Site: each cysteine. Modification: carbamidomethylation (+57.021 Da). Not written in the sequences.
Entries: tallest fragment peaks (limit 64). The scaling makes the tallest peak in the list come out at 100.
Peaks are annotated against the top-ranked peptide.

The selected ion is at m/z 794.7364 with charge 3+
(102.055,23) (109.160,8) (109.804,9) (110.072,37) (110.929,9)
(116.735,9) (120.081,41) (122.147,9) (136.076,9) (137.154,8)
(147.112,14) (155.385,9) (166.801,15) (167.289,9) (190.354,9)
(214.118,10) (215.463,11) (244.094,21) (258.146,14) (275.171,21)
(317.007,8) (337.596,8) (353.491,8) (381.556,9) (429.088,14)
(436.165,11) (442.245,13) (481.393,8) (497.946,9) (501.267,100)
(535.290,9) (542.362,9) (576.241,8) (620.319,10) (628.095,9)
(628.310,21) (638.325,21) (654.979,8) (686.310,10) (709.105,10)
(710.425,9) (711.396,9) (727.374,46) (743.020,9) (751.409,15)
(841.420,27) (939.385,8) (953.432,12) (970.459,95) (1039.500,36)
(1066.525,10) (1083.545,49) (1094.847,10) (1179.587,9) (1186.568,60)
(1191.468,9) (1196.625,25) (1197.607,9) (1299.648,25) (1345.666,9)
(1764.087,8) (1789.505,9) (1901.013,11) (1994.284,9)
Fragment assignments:
  147.112 y1 +K
  275.171 y2 +Q
  501.267 y4 +PE
  638.325 y5 +H
  751.409 y6 +L
  1039.500 y8 +CQ
  1186.568 y9 +F
  1299.648 y10 +L
  442.245 b3 +[Carbamyl]-RIE
  628.310 b5 +GE
  727.374 b6 +V
  841.420 b7 +N
  970.459 b8 +E
  1083.545 b9 +I
  1196.625 b10 +L
  258.146 y2-NH3
  620.319 y5-H2O
  953.432 b8-NH3
  1066.525 b9-NH3
  214.118 internal-VN
  244.094 internal-NE
  436.165 internal-FCQ
  102.055 E immonium
  110.072 H immonium
  120.081 F immonium
Best candidate: [Carbamyl]-RIEGEVNEILFCQLHPEQK
Estimated probability: 99%
Alternative assignments: -
Theoretical neutral mass: 2381.1798 Da | Precursor error: +3.2 ppm | Matched intensity: 68% | Source protein: eEF1A lysine and N-terminal methyltransferase (METTL13, Q8N6R0) | Taxon: Homo sapiens | Precursor neutral mass: 2381.187 Da

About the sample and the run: Derived from Homo sapiens. Peptides were produced with trypsin as the protease. Fragmentation was carried out by HCD.